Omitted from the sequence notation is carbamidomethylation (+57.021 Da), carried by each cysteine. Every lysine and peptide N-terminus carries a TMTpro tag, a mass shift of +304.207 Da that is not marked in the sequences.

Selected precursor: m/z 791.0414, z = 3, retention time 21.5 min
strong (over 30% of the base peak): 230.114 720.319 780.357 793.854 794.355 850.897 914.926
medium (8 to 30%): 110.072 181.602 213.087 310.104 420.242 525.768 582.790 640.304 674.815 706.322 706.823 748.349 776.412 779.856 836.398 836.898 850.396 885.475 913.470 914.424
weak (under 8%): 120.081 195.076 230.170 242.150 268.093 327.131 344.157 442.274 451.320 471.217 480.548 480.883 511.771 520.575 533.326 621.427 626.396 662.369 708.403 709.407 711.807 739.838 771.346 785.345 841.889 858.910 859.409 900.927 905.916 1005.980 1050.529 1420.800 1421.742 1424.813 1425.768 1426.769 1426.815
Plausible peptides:
#1 DLENHHNDCFIQLSNPN (99%)
PTMs: only the fixed ones | Calculated mass: 2370.0983 Da | Backbone bonds with an ion: 14 of 16 | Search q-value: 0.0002 | Organism: Mus musculus | Precursor neutral mass: 2370.102 Da | Termini: one end was not made by the enzyme
Explained peaks:
230.11 → y2
794.36 → b10(2+) M+1
793.85 → b10(2+)
850.90 → b11(2+) M+1
720.32 → b9(2+)
913.47 → b5
850.40 → b11(2+)
640.30 → b8(2+)
776.41 → b4
213.09 → y2-NH3
914.42 → b12(2+)
420.24 → b1
582.79 → b7(2+)
110.07 → Imm-H
885.48 → a5
525.77 → b6(2+)
785.35 → b10-NH3(2+)
662.37 → b3
120.08 → Imm-F
711.81 → b9-NH3(2+)
1050.53 → b6
344.16 → y3
905.92 → b12-NH3(2+)
242.15 → int IQ
327.13 → y3-NH3
533.33 → b2
841.89 → b11-NH3(2+)

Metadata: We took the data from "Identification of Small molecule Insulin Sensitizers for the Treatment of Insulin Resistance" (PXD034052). In terms of species, the sample is from Mus musculus. Recorded for this sample: multiplex: pooled TMTpro-16plex channels of mixed experimental conditions. The digesting enzyme was trypsin. Tandem mass spectra were obtained on Orbitrap Eclipse by means of HCD fragmentation.